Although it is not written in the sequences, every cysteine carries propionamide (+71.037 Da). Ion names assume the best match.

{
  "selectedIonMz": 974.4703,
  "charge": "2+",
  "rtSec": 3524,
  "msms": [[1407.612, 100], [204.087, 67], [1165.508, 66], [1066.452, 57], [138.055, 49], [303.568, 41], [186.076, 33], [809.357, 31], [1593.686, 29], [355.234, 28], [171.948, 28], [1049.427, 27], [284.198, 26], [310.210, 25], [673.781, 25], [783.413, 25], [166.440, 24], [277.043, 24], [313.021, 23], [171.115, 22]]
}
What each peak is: 171.115 [b2], 284.198 [b3], 355.234 [b4], 783.413 [b7], 809.357 [y7], 1049.427 [y9-NH3], 1066.452 [y9], 1165.508 [y10], 1407.612 [y12], 1593.686 [y13]
Ranked matches:
#1 GLLAWNQVQEESEESTK [90%]
Molecular formula: C83H130N22O32
Theoretical neutral mass: 1946.9222 Da
Mass error: +2.0 ppm
Backbone bonds with an ion: 7 of 16
Precursor neutral mass: 1946.926 Da

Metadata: Sampled organism(s): Bos taurus. Recorded for this sample: strain: German Holstein; material: kidney cortex and medulla; medium: total mixed ration, 15% crude protein. Peptides were produced with trypsin as the protease. Measurements were performed with Q Exactive HF as the instrument.